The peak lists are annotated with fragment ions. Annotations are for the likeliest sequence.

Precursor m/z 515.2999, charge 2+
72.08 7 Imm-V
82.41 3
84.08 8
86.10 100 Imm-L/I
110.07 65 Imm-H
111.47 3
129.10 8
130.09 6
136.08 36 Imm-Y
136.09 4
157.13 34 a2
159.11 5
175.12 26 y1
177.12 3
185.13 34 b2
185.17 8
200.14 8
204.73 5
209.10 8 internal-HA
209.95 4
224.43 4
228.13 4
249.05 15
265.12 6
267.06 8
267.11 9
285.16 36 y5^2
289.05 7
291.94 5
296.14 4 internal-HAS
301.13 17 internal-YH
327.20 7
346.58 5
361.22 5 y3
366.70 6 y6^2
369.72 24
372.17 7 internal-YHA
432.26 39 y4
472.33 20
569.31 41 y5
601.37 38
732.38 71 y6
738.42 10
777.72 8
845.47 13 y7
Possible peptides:
* ALIYHASVR: 99%
Elemental formula: C47H76N14O12 | Calculated mass: 1028.5767 Da | Bond coverage: 6 of 8 | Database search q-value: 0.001 | Protein: Ig-like domain-containing protein (ENSRNOG00000064697, A0A8I6A0F4) | Precursor neutral mass: 1028.585 Da | Order not shown by the fragments: A1-L2, S7-V8

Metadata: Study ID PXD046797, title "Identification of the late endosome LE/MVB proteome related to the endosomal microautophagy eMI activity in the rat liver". The sample is from Rattus norvegicus. Enzyme: trypsin.